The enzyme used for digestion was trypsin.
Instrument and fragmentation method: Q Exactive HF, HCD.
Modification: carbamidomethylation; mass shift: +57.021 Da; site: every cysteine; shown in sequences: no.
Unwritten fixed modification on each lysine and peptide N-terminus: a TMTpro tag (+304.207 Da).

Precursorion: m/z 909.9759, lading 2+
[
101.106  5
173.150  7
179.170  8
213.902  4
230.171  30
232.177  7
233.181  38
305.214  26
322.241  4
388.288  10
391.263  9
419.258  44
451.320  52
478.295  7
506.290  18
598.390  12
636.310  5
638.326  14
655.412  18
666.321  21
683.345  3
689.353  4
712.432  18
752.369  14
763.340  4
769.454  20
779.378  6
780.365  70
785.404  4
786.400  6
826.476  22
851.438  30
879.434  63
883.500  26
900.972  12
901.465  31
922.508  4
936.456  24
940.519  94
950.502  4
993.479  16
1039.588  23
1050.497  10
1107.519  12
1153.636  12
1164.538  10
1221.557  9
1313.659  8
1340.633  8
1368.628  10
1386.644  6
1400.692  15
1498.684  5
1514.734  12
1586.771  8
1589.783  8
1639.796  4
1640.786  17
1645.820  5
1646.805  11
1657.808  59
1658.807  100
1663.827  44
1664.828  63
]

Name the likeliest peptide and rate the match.
#1 NSCNVGGGGGGFK, 99%

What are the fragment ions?
y1 = 451.320, y2 = 598.390, y3 = 655.412, y4 = 712.432, y5 = 769.454, y6 = 826.476, y7 = 883.500, y8 = 940.519, y9 = 1039.588, y10 = 1153.636, y11 = 1313.659, y12 = 1400.692, b1 = 419.258, b2 = 506.290, b3 = 666.321, b4 = 780.365, b5 = 879.434, b6 = 936.456, b7 = 993.479, b8 = 1050.497, b9 = 1107.519, b10 = 1164.538, b11 = 1221.557, b12 = 1368.628, b4-NH3 = 763.340, a1 = 391.263, a2 = 478.295, a3 = 638.326, a4 = 752.369, a5 = 851.438, a12 = 1340.633, prec-H2O 2+ = 900.972, prec-NH3 2+ = 901.465, whole tag = 305.214

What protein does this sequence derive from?
7SK snRNA methylphosphate capping enzyme (MEPCE, Q7L2J0), residues 151 to 163.

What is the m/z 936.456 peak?
m/z 936.456 represents b6, namely the first 6 residues (NSCNVG), charge 1+.

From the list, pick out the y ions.
y1, y2, y3, y4, y5, y6, y7, y8, y9, y10, y11 and y12.

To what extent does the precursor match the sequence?
The calculated m/z equals 909.9743; accordingly, the error equals +1.8 ppm.